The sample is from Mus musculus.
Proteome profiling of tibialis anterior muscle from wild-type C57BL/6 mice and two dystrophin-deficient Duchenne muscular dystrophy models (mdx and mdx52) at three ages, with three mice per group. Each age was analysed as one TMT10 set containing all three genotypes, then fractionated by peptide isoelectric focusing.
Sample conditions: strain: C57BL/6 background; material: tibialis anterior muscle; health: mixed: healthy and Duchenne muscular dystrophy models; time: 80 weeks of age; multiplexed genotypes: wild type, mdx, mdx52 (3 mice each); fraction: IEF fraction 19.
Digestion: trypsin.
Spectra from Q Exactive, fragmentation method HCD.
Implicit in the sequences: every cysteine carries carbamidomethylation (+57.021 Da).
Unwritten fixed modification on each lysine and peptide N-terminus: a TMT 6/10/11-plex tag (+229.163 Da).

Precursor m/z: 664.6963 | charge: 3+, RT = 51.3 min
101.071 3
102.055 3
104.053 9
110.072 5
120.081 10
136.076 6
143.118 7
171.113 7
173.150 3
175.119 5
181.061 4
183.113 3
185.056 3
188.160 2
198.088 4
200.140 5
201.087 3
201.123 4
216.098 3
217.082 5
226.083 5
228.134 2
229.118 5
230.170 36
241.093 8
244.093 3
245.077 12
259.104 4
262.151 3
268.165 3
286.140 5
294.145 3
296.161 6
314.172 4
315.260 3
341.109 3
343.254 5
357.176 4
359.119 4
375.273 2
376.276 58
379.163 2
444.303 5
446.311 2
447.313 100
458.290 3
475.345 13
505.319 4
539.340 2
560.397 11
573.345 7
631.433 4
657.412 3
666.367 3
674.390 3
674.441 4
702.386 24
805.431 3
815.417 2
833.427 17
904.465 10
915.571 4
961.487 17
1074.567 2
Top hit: LTEEMAGLDENIAK
Chance of being right: 99%
Alternatives: none
Elemental formula: C80[13C]8H148N18[15N]2O29S | Calculated mass: 1991.0651 Da | Share of listed intensity explained: 77% | Backbone bonds with an ion: 12 of 13 | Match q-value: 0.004 | Precursor neutral mass: 1991.067 Da | Residues the ladder does not order: D9-E10
Fragment matches: 447.313: y2; 376.276: y1; 230.170: tag ion; 702.386: b4; 961.487: b7; 833.427: b5; 245.077: DE internal; 560.397: y3; 904.465: b6; 104.053: Imm-M; 573.345: b3; 171.113: GL internal; 143.118: GL-CO internal; 200.140: NI-CO internal; 229.118: LD internal; 226.083: EN-H2O internal; 286.140: GLD internal; 444.303: b2; 343.254: b1; 217.082: DE-CO internal; 359.119: DEN internal; 674.441: y4; 201.123: LD-CO internal; 357.176: ENI internal; 674.390: a4; 657.412: y4-NH3; 244.093: EN internal; 341.109: DEN-H2O internal; 102.055: Imm-E; 216.098: EN-CO internal; 805.431: a5; 315.260: a1; 815.417: b5-H2O; 1074.567: b8; 228.134: NI internal